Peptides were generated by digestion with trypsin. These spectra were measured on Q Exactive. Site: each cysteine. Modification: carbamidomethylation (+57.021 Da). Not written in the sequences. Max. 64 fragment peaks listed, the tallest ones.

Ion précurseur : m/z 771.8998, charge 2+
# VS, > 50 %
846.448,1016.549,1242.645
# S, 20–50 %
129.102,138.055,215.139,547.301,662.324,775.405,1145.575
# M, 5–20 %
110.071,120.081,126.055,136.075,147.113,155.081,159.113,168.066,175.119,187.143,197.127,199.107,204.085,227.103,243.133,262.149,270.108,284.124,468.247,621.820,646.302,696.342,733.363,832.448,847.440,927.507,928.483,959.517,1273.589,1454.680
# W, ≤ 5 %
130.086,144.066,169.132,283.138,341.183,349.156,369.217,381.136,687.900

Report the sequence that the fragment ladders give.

The precursor is at m/z 771.8998, its charge is 2+, and its neutral mass is 1541.785 Da.

y series, read from the C-terminus, starting from water plus a proton (19.018):
y1 175.119: +156.101 = R
y2 262.149: +87.030 = S
y4 547.301: +285.152 = a gap that fits E + R, or V + W (order open)
y5 662.324: +115.023 = D
y6 775.405: +113.081 = L/I
y7 846.448: +71.043 = A
y8 959.517: +113.069 = L/I
y9 1016.549: +57.032 = G
y10 1145.575: +129.026 = E
y11 1242.645: +97.070 = P
Difference between MH+ and the last y ion: 300.15 = a gap of unknown composition

So far the sequence reads [300.15 Da]PEGLALD[285.152 Da]SR, with masses in place of the unread parts. Read L as L or I.

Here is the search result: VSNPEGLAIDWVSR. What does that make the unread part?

VSN weighs 300.143, for the gap of 300.15.
WV weighs 285.148, for the gap of 285.152.
Calculated mass 1541.784 Da; observed 1541.785 Da.

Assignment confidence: 99%
Annotated peaks: 159.11 = a2 | 175.12 = y1 | 199.11 = int PE-CO | 227.10 = int PE | 262.15 = y2 | 283.14 = b3-H2O | 284.12 = b3-NH3 | 468.25 = int PEGLA | 547.30 = y4 | 621.82 = y11^2 | 662.32 = y5 | 775.41 = y6 | 846.45 = y7 | 959.52 = y8 | 1016.55 = y9 | 1145.58 = y10 | 1242.65 = y11